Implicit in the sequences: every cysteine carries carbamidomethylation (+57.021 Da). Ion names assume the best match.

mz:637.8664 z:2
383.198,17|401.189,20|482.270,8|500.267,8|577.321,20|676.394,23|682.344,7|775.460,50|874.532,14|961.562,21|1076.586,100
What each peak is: 1076.586 is y10; 775.460 is y7; 676.394 is y6; 961.562 is y9; 577.321 is y5; 383.198 is b4-H2O; 874.532 is y8; 482.270 is b5-H2O; 500.267 is b5
Putative IDs:
  VVDSVVVTELSK, probability 0.99
Modifications: none; Monoisotopic mass: 1273.7129 Da; Mass error: +4.2 ppm; Share of listed intensity explained: 91%; Backbone bonds with an ion: 6 of 11; Protein match: CDGSH iron-sulfur domain-containing protein NEET (NEET, Q9FLI7); Protein's organism: Arabidopsis thaliana; Neutral mass: 1273.718 Da

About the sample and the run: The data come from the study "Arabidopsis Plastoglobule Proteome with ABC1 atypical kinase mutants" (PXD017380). This one is from Arabidopsis thaliana. Cleavage enzyme: trypsin. Measurements were performed with Q Exactive as the instrument.